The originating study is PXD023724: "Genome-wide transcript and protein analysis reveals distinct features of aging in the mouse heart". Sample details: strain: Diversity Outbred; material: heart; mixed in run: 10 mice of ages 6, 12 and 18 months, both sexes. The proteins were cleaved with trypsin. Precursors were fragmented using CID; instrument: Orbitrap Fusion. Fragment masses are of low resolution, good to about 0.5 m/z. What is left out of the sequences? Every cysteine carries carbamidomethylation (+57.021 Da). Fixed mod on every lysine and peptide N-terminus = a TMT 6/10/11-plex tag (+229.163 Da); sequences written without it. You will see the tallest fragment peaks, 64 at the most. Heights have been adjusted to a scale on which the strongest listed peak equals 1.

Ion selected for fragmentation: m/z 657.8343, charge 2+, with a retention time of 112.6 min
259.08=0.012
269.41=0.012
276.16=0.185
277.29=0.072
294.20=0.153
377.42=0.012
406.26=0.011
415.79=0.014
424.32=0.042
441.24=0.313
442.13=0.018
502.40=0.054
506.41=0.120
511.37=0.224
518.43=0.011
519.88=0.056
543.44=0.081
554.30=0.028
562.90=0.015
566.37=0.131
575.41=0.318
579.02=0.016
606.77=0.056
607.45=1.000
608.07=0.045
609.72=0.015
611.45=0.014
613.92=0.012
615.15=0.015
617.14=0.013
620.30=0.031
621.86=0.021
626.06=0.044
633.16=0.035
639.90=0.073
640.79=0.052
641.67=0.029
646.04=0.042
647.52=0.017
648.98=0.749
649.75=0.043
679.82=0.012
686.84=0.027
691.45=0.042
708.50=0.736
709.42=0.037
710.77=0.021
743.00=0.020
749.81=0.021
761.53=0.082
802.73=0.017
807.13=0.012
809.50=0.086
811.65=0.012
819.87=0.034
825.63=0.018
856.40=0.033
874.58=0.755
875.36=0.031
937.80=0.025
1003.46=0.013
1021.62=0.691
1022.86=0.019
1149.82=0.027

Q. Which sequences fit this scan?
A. FETPGIM(ox)QF 0.99

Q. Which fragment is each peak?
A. y2-H2O at 276.16, y2 at 294.20, y3-NH3 at 424.32, y3 at 441.24, y3 iso1 at 442.13, b2 at 506.41, y4 at 554.30, b3 at 607.45, precursor-H2O++ at 648.98, y6-NH3 at 691.45, y6 at 708.50, y6 iso1 at 709.42, b5 at 761.53, y7 at 809.50, b6 at 874.58, b7 at 1021.62, b8 at 1149.82

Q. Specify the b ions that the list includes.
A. b2, b3, b5, b6, b7 and b8.